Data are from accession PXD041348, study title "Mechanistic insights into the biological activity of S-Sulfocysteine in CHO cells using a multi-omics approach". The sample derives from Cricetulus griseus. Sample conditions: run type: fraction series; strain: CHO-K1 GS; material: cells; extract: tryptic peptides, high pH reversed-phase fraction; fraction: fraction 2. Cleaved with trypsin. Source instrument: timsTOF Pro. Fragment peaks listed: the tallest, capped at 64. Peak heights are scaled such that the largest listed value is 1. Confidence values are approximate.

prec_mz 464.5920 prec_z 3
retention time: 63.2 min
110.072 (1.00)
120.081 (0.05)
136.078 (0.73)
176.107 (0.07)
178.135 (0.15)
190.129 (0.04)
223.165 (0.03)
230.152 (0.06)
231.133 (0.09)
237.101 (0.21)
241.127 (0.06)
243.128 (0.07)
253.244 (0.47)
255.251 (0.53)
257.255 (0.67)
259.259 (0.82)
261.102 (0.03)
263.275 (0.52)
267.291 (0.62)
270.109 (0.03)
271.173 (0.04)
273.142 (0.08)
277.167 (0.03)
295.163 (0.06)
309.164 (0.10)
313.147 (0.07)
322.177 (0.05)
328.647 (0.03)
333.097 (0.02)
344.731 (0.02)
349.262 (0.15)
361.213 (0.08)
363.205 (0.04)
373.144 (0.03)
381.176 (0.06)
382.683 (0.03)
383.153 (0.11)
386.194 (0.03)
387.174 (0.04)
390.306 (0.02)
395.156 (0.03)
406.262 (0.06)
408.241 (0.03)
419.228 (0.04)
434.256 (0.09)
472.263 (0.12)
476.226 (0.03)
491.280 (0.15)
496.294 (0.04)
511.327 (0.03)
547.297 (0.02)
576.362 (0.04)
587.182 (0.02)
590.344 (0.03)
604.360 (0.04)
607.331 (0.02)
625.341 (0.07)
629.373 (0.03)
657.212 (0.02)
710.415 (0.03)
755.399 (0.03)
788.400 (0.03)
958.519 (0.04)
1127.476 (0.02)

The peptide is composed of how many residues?
Number of residues: 9.

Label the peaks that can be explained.
y4+ 496.294, y5+ 625.341, y6+ 788.400, y8+ 958.519, b1+ 434.256, b2+ 491.280, b3+ 604.360, y2-NH3+ 271.173, y3-NH3+ 408.241, y5-H2O+ 607.331, y6-NH3++ 386.194, a1+ 406.262, a3+ 576.362, H immonium 110.072, Y immonium 136.078

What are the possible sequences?
(tmtpro)-EGIYEAHIR
Probability: 0.95
Could also be: none

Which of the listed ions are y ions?
y4, y5, y6 and y8.

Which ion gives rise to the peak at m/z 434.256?
Ion: b1+. m/z: 434.256. Corresponds to the first residue (E), charge 1+.